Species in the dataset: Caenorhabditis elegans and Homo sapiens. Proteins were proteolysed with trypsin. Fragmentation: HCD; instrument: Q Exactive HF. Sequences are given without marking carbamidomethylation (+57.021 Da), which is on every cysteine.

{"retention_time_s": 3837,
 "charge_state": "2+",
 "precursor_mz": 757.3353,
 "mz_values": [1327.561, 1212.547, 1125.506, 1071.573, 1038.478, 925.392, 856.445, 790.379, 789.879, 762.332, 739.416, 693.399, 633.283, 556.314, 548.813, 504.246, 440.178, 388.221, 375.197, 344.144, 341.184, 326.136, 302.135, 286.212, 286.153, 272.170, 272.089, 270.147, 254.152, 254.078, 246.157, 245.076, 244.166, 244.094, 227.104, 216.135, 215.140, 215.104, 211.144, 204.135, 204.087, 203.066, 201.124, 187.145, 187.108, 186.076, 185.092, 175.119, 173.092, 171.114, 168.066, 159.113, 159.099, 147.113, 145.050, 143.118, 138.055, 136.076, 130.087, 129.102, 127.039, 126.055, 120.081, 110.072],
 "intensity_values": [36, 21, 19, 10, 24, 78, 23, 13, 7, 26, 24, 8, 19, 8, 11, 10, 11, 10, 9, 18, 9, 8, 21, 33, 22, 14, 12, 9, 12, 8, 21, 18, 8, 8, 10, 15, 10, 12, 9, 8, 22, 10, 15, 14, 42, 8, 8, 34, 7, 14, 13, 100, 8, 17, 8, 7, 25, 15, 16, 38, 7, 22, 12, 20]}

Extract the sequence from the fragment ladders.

Precursor (2+) at m/z 757.3353: neutral mass 1512.656 Da.

y series | from C-terminus | start H2O + H+ (19.018):
y1 175.119: +156.101 = R
y2 246.157: +71.038 = A
y3 375.197: +129.040 = E
y4 504.246: +129.049 = E
y5 633.283: +129.037 = E
y6 762.332: +129.049 = E
y7 925.392: +163.060 = Y
y8 1038.478: +113.086 = L/I
y9 1125.506: +87.028 = S
y10 1212.547: +87.041 = S
y11 1327.561: +115.014 = D
MH+ minus the last y ion: 186.10 = tentatively S + V, order unknown

b series from the N-terminal end, starting value H+ (1.007):
b2 187.108: +186.101 = tentatively S + V, order unknown
b3 302.135: +115.027 = D

Partial sequence: (186.101 Da)DSSLYEEEEAR. Read L as L or I.

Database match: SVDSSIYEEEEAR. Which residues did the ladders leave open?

- SV: calculated 186.100, observed 186.101
Its calculated mass is 1512.658 Da, and the precursor gives 1512.656.

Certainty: confident
Annotated peaks: 159.11: a2; 925.39: y7; 187.11: b2; 1327.56: y11; 175.12: y1; 762.33: y6; 1038.48: y8; 246.16: y2; 302.14: b3; 1212.55: y10; 633.28: y5; 1125.51: y9; 136.08: immonium Y; 201.12: SI internal; 215.10: VD internal; 504.25: y4; 203.07: DS internal; 375.20: y3